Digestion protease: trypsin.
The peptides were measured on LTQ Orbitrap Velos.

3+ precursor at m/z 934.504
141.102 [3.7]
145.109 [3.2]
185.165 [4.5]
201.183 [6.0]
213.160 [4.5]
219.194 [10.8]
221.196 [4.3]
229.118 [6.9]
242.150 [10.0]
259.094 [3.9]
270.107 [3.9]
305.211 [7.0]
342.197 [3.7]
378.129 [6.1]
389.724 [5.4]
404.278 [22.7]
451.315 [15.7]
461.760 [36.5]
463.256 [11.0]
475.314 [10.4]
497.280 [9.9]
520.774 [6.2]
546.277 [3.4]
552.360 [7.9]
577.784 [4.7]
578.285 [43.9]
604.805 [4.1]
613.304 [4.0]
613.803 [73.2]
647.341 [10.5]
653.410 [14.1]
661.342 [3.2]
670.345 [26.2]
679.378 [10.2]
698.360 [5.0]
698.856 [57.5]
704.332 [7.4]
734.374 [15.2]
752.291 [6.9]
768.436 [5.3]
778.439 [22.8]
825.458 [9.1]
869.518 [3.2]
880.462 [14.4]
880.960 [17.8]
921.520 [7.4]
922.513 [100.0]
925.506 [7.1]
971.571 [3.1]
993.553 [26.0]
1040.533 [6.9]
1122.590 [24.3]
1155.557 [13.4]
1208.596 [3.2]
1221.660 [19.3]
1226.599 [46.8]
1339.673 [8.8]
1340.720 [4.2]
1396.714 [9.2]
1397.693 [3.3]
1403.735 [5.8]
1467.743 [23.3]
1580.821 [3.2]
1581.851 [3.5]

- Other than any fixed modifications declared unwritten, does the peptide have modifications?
  Yes. The peptide carries the following: an iTRAQ 8-plex tag on the N-terminus, oxidation on M4 and an iTRAQ 8-plex tag on K22.

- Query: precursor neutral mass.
  2800.490 Da, i.e. (m/z − 1.00728) × 3.

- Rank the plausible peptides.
  (itraq8)-VAGM(ox)VFDDALGAIVEAPGDTTK(itraq8)
Assignment confidence: very strong, 99%

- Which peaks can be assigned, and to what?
  y6 (922.513), b9 (1226.599), y6++ (461.760), y7 (993.553), y8 (1122.590), b12 (1467.743), b5 (778.439), b1 (404.278), y9 (1221.660), y1 (451.315), y3 (653.410), b8 (1155.557), b2 (475.314), b4 (679.378), internal ALG (242.150), y7++ (497.280), b11 (1396.714), y5 (825.458), b10 (1339.673), y2 (552.360), b6 (925.506), intact tag (305.211), internal VE (229.118), b7 (1040.533), internal FDD (378.129), b12-CH4SO (1403.735), y4 (768.436), internal IV-CO (185.165), internal IV (213.160), internal PGD (270.107), b13 (1580.821), b9-H2O (1208.596)

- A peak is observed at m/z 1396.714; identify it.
  The m/z 1396.714 peak is b11, meaning the first 11 residues (VAGMVFDDALG), charge 1+.

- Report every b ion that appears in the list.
  b1, b2, b4, b5, b6, b7, b8, b9, b10, b11, b12 and b13.